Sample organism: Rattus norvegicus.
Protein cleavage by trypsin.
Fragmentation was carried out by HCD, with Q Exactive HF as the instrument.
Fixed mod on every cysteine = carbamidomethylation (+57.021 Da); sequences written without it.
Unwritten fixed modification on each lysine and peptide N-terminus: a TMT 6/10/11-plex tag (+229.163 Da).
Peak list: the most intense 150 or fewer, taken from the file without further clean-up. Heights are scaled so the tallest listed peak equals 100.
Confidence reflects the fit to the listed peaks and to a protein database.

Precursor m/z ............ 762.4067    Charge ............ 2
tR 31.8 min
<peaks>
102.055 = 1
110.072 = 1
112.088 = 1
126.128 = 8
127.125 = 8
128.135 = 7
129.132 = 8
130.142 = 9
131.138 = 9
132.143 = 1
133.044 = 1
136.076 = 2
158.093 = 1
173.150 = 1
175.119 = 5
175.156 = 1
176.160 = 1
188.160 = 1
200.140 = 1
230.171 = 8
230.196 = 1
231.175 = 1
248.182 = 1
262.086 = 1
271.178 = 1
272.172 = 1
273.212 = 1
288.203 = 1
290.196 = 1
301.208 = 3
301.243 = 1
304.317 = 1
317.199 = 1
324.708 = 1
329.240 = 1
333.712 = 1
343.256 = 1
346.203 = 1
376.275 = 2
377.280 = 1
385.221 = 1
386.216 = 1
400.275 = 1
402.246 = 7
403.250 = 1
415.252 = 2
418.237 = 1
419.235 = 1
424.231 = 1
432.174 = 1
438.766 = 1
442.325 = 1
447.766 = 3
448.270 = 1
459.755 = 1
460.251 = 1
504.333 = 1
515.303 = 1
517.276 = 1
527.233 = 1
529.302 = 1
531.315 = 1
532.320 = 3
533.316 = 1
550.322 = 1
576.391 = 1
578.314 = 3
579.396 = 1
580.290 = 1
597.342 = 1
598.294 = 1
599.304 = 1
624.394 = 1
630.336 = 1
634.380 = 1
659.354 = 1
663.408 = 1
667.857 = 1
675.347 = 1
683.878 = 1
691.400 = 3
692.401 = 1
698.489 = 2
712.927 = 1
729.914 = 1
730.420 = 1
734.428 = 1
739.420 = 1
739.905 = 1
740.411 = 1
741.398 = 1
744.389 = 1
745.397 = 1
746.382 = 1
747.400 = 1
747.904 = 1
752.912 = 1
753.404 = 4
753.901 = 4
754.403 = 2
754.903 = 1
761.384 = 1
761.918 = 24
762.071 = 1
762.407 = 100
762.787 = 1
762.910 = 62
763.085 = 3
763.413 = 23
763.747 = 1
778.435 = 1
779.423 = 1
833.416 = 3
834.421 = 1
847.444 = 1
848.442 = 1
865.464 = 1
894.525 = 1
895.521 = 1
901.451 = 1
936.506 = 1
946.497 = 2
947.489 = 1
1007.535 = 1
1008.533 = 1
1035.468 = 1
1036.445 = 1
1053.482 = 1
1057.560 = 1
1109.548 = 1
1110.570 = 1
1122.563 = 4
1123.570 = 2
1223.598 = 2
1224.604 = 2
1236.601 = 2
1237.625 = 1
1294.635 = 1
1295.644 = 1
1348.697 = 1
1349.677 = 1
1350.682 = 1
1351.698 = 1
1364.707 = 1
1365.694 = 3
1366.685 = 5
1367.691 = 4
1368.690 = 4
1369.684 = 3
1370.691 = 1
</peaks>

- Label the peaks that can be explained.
  - y1 +R, 175.119
- y2 +I, 288.203
- y3 +N, 402.246
- y4 +D, 517.276
- y6 +AA, 659.354
- y7 +S, 746.382
- y8 +S, 833.416
- y9 +I, 946.497
- y10 +Y, 1109.548
- y11 +N, 1223.598
- b1 +A, 301.208
- b2 +N, 415.252
- b3 +Y, 578.314
- b4 +I, 691.400
- b5 +S, 778.435
- b6 +S, 865.464
- b7 +A, 936.506
- b8 +A, 1007.535
- b9 +D, 1122.563
- b10 +N, 1236.601
- b11 +I, 1349.677
- y1-NH3, 158.093
- y2-NH3, 271.178
- y3-NH3, 385.221
- b6-H2O, 847.444
- a1, 273.212
- a3, 550.322
- a4, 663.408
- parent-H2O^2, 753.404
- parent^2, 762.407
- R-NH3 immonium, 112.088
- Y immonium, 136.076
- intact tag, 230.171
- reporter ion, 126.128
- reporter ion, 127.125
- reporter ion, 128.135
- reporter ion, 129.132
- reporter ion, 130.142
- reporter ion, 131.138
- reporter ion+i, 132.143
- intact tag+i, 231.175
- y3+i, 403.250
- b4+i, 692.401
- parent-H2O^2+i, 753.901
- parent-H2O^2+2i, 754.403
- parent-H2O^2+3i, 754.903
- parent^2+i, 762.910
- parent^2+2i, 763.413
- y8+i, 834.421
- b6-H2O+i, 848.442
- b8+i, 1008.533
- b9+i, 1123.570
- y11+i, 1224.604
- b11+i, 1350.682

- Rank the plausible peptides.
  ANYISSAADNIR
Match probability: 99%

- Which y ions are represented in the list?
  y1, y2, y3, y4, y6, y7, y8, y9, y10 and y11.

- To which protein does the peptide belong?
  Golgin subfamily A member 5 (Golga5, Q3ZU82), residues 60 to 71.

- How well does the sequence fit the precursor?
  The theoretical value, m/z 762.4044, yields a relative error of +3.0 ppm.